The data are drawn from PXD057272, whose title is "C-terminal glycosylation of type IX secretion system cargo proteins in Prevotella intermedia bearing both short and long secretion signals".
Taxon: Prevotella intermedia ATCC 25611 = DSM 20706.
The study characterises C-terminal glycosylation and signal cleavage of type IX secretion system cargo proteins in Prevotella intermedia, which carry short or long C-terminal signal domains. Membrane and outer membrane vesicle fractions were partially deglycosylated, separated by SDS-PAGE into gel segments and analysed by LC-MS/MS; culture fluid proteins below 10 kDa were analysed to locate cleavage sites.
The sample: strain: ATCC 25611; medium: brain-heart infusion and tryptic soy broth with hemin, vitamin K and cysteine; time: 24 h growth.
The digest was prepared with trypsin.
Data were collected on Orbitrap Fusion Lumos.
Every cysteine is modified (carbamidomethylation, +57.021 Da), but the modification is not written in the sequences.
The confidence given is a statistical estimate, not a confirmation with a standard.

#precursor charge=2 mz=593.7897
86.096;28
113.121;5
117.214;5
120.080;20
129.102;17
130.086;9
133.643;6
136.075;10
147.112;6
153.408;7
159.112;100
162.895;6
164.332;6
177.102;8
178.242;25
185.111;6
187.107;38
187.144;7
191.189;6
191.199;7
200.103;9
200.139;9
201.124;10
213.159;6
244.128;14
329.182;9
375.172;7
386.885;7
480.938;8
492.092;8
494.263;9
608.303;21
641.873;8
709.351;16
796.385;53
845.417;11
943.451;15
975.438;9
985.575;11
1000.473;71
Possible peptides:
#1 SVGFSTGGFEAK, 99%
PTMs: none | Formula: C53H79N13O18 | Precursor error: -1.5 ppm | Intensity explained: 65% | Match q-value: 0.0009 | Neutral mass: 1185.565 Da | Peptide ends: one end was not made by the enzyme | Residues the ladder does not order: S1-V2, F9-A11
Fragment annotation: a2+ 159.112 | y10+ 1000.473 | y8+ 796.385 | b2+ 187.107 | y6+ 608.303 | Imm-F 120.080 | y1-H2O+ 129.102 | y7+ 709.351 | y9+ 943.451 | b3+ 244.128 | y2-NH3+ 201.124 | y4+ 494.263 | y1-NH3+ 130.086 | y2-H2O+ 200.139 | y3-H2O+ 329.182 | y1+ 147.112